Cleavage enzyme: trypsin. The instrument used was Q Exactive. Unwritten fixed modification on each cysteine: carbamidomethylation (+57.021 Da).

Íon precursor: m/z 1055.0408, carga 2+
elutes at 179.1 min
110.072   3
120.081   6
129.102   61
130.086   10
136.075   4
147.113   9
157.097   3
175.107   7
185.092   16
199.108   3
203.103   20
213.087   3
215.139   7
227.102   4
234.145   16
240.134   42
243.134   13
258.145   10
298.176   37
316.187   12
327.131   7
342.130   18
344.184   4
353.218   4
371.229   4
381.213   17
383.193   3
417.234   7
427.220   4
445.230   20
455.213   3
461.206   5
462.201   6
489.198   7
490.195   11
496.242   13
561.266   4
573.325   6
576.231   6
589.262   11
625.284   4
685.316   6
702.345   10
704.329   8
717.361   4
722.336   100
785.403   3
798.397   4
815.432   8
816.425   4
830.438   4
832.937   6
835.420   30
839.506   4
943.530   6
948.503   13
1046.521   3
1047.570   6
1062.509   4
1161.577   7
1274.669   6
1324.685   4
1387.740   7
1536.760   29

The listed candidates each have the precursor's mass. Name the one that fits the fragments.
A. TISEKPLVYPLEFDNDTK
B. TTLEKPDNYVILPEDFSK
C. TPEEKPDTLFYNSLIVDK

Best fit: B
Ion matches (b and y): 2 for A, 21 for B and 2 for C.

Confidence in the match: 99%
Ion assignments:
y1	147.113
y2	234.145
y3	381.213
y4	496.242
y5	625.284
y6	722.336
y7	835.420
y8	948.503
y9	1047.570
y11	1324.685
y13	1536.760
y14++	832.937
b2	203.103
b3	316.187
b4	445.230
b5	573.325
b7	785.403
b9	1062.509
b10	1161.577
b11	1274.669
b12	1387.740
y1-H2O	129.102
y1-NH3	130.086
y6-H2O	704.329
b2-H2O	185.092
b3-H2O	298.176
b4-H2O	427.220
a2	175.107
a4	417.234
prec-NH3++	1046.521
PE-CO internal	199.108
PD internal	213.087
TL internal	215.139
PE internal	227.102
EK-H2O internal	240.134
LE internal	243.134
EK internal	258.145
PDN internal	327.131
PED internal	342.130
TLE internal	344.184
LEK-H2O internal	353.218
LEK internal	371.229
LPED internal	455.213
PEDF internal	489.198
PDNY internal	490.195
PEDFS internal	576.231
PDNYV internal	589.262
PDNYVI internal	702.345
F immonium	120.081
Y immonium	136.075